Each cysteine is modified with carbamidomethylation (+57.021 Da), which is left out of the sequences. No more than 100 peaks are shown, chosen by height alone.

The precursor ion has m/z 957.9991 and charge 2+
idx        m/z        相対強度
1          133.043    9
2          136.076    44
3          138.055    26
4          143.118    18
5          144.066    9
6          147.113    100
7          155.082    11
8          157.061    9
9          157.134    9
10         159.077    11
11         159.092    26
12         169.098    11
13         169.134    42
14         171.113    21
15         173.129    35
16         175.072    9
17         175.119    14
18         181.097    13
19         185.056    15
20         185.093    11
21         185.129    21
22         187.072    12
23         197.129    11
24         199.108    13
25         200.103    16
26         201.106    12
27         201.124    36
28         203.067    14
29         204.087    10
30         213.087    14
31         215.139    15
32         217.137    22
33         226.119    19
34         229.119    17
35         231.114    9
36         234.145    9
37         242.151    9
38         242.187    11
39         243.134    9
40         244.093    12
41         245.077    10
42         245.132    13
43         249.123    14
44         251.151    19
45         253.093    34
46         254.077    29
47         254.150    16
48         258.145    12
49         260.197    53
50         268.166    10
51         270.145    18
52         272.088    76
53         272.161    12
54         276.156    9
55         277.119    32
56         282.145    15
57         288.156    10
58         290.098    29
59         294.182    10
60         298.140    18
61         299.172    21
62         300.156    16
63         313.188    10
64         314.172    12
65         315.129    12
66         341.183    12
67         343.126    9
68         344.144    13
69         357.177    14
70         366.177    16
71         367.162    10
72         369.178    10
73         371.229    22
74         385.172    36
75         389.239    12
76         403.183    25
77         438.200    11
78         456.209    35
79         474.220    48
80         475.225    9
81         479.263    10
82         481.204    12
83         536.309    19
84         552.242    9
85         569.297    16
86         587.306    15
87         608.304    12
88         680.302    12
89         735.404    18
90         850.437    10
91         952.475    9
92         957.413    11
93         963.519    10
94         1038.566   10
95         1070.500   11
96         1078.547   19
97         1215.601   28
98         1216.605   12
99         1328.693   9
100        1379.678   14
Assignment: DSSIALLHDIDAQFEIK (0.99)
Elemental formula: C85H135N21O29; Calculated monoisotopic mass: 1913.9735 Da; Error: +5.3 ppm; Explained intensity: 46%; Bonds covered: 14 of 16; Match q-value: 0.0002
Ion assignments: y1 (147.113) | b3-H2O (272.088) | y2 (260.197) | b5 (474.220) | b4-H2O (385.172) | b5-H2O (456.209) | b3 (290.098) | y10 (1215.601) | b4 (403.183) | y3-H2O (371.229) | y9 (1078.547) | y4 (536.309) | int SSI-H2O (270.145) | y6 (735.404) | int IDA (300.156) | int LHD (366.177) | b6-H2O (569.297) | int SIA-H2O (254.150) | b2-H2O (185.056) | b6 (587.306) | b13 (1379.678) | b2 (203.067) | int DID (344.144) | y10²⁺ (608.304) | y3 (389.239) | int DAQ (315.129) | int SIA (272.161) | y10 13C (1216.605) | int HDID (481.204) | y2-H2O (242.187) | int LLHD (479.263) | y8 (963.519) | y7 (850.437) | int SSI (288.156) | a2 (175.072) | b9 (952.475) | b5 13C (475.225) | y11 (1328.693)

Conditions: The sample: organism: Vibrio anguillarum. Cleavage enzyme: trypsin. These are HCD spectra acquired on Q Exactive.